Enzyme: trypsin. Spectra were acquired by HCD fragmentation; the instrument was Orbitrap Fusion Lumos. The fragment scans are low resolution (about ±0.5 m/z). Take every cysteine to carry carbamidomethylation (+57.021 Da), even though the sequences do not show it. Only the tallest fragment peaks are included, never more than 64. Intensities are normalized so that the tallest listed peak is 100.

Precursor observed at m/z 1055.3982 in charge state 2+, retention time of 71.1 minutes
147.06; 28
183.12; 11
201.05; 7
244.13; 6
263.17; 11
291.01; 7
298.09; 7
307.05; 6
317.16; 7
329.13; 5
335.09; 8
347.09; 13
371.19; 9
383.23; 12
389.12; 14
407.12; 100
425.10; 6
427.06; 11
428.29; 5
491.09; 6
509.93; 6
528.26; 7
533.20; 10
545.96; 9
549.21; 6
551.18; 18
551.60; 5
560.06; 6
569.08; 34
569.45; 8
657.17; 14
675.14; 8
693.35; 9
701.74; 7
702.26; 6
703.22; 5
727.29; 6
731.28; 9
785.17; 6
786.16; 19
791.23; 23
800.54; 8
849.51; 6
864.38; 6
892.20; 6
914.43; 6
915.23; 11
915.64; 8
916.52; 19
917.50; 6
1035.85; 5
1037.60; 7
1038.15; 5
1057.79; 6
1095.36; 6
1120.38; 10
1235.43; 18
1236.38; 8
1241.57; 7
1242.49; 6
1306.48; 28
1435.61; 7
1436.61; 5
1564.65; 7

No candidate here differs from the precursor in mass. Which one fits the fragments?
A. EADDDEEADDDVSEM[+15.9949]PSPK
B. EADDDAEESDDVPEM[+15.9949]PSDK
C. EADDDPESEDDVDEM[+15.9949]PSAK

Candidate A.

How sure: firm, 99%
Annotated peaks:
147.06: y1
183.12: b2-H2O
201.05: b2
244.13: y2
298.09: b3-H2O
545.96: b5
657.17: b6-H2O
675.14: b6
786.16: b7-H2O
791.23: y7
1120.38: y10
1235.43: y11
1236.38: y11 13C
1306.48: y12
1435.61: y13
1436.61: y13 13C
1564.65: y14